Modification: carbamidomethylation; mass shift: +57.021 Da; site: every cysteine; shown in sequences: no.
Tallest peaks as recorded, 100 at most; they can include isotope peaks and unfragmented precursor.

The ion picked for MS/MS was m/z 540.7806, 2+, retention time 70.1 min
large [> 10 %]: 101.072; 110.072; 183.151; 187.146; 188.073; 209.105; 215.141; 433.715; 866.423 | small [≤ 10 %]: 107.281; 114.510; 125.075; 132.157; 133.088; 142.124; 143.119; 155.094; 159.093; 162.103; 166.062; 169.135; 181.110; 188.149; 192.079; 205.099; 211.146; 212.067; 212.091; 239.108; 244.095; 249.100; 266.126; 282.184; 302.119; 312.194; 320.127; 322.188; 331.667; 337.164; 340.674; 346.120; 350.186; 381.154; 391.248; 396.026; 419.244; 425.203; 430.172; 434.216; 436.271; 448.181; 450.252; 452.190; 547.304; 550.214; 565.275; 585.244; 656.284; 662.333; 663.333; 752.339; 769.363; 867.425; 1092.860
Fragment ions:
- y1 +W, 205.10
- y2 +D, 320.13
- y4 +HQ, 585.24
- y5 +A, 656.28
- y6 +I, 769.36
- y7 +P, 866.42
- y7++, 433.72
- b2 +TL, 215.14
- b3 +P, 312.19
- y2-H2O, 302.12
- y3-H2O, 430.17
- y6-NH3, 752.34
- y7-NH3++, 425.20
- a2, 187.15
- internal AH-CO, 181.11
- internal LP-CO, 183.15
- internal AH, 209.11
- internal LP, 211.15
- internal QD, 244.10
- internal HQ, 266.13
- internal PIA, 282.18
- internal IAH, 322.19
- internal AHQ, 337.16
- internal HQD, 381.15
- internal PIAH, 419.24
- internal IAHQ, 450.25
- internal AHQD, 452.19
- internal PIAHQ, 547.30
- internal PIAHQD, 662.33
- Imm-Q, 101.07
- Imm-H, 110.07
- Imm-W, 159.09
- a2 13C, 188.15
- y7++ 13C, 434.22
- internal PIAHQD 13C, 663.33
- y7 13C, 867.43
Suggested sequence: TLPIAHQDW, probability 99%
PTMs: none
Molecular formula: C50H73N13O14
Monoisotopic mass: 1079.5400 Da
Intensity explained: 85%
Bonds covered: 6 of 8
From protein: Immunoglobulin heavy constant mu (IGHM, G1THZ6)
Stretches of unproven order: T1-L2, H6-Q7

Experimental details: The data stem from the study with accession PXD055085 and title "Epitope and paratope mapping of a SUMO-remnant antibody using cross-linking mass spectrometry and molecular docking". Species of origin: Oryctolagus sp. 'Rabbit_OD'. Sample conditions: material: purified SUMO-remnant antibody; treatment: cross-linked with NQTGG peptide (DSS). The proteins were cleaved with chymotrypsin.